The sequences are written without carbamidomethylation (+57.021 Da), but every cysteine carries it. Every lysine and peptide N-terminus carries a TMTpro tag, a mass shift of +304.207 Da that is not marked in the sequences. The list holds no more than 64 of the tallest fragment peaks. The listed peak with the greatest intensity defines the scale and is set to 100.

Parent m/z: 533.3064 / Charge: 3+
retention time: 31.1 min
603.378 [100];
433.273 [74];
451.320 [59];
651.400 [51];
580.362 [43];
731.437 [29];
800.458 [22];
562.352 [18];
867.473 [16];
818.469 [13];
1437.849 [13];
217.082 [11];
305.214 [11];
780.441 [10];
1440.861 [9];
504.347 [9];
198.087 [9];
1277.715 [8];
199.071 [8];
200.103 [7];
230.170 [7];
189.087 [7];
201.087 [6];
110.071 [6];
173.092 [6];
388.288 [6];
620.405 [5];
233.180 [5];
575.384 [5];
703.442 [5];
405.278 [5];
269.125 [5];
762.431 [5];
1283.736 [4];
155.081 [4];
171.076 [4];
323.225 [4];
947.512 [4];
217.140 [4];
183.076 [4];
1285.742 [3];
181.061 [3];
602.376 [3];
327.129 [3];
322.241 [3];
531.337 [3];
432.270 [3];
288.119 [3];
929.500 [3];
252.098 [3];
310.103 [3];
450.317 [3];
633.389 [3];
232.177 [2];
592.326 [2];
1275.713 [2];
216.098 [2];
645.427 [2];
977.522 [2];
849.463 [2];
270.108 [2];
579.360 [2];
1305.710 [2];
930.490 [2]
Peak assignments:
173.092	internal EA-CO
183.076	internal EA-H2O
189.087	internal SE-CO
198.087	internal QS-H2O
199.071	internal SE-H2O
200.103	internal AQ
201.087	internal EA
216.098	internal QS
217.082	internal SE
270.108	internal SEA-H2O
288.119	internal SEA
305.214	tag ion
405.278	a1
433.273	b1
451.320	y1
504.347	a2
562.352	y2-H2O
575.384	a3
580.362	y2
603.378	b3
633.389	y3-H2O
651.400	y3
703.442	a4
731.437	b4
762.431	y4-H2O
780.441	y4
800.458	b5-H2O
818.469	b5
849.463	y5-H2O
867.473	y5
929.500	b6-H2O
930.490	b6-NH3
947.512	b6
977.522	y6-H2O
Proposed peptide: QVAQSEAEK
Probability correct: 99%
Also possible: nothing close
Mods: only the fixed ones; Precursor mass error: +0.3 ppm; Intensity explained: 81%; Protein match: Zinc finger CCCH domain-containing protein 15 (Zc3h15, Q6U6G5); Residues: 59-67; Taxon: Rattus norvegicus; Order not shown by the fragments: V2-A3

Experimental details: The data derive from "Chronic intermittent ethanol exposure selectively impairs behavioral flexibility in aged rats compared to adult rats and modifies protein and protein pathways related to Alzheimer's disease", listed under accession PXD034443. Derived from Rattus norvegicus. Digestion of the proteins employed trypsin. Acquisition was done on Q Exactive HF.